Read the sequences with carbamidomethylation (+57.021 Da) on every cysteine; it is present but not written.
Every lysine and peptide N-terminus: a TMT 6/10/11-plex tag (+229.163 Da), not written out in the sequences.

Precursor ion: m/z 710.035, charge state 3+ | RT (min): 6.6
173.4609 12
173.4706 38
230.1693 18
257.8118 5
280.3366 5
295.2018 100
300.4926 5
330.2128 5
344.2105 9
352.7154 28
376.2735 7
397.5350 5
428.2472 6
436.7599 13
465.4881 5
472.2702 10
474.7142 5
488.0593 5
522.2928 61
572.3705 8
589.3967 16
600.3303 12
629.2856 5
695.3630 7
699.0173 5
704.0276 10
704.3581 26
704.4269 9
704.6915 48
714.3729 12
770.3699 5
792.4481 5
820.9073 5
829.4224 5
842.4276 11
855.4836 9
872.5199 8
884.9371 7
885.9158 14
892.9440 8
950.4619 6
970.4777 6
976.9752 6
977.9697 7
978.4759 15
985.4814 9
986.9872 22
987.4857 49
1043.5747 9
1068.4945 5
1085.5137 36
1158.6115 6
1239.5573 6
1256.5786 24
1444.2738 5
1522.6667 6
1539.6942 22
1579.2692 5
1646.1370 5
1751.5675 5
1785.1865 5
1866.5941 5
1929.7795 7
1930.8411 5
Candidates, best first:
1. NQQNQQDGNPAN[Deamidated]GRK (confident, 99%)
Calculated monoisotopic mass: 2127.0823 Da; Cleavages seen: 11 of 14; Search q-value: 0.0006; Species: Chaetomium thermophilum; Precursor neutral mass: 2127.083 Da
Fragment matches:
whole tag	230.1693
y3^2+	295.2018
b1	344.2105
y4^2+	352.7154
y1	376.2735
y6-NH3^2+	428.2472
y6^2+	436.7599
b2	472.2702
y8^2+	522.2928
y3-NH3	572.3705
y3	589.3967
b3	600.3303
prec-H2O^3+	704.0276
prec-NH3^3+	704.3581
y4	704.4269
prec-NH3^3+ isotope	704.6915
b4	714.3729
b5	842.4276
y6-NH3	855.4836
y6	872.5199
y14^2+	892.9440
b6	970.4777
y8	1043.5747
b7-NH3	1068.4945
b7	1085.5137
y9	1158.6115
b9-NH3	1239.5573
b9	1256.5786
b12-NH3	1522.6667
b12	1539.6942

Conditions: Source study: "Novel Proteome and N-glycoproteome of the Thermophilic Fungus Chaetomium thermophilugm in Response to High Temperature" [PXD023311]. In terms of species, the sample is from Thermochaetoides thermophila. Recorded for this sample: strain: CGMCC 3.17990; material: mycelium; medium: CCM medium; time: 3 days growth; temperature: 30, 50 and 55 °C mixed in one TMT set; fraction: 8. Protein digestion was performed with trypsin. The instrument was Q Exactive Plus, and the fragmentation method was HCD.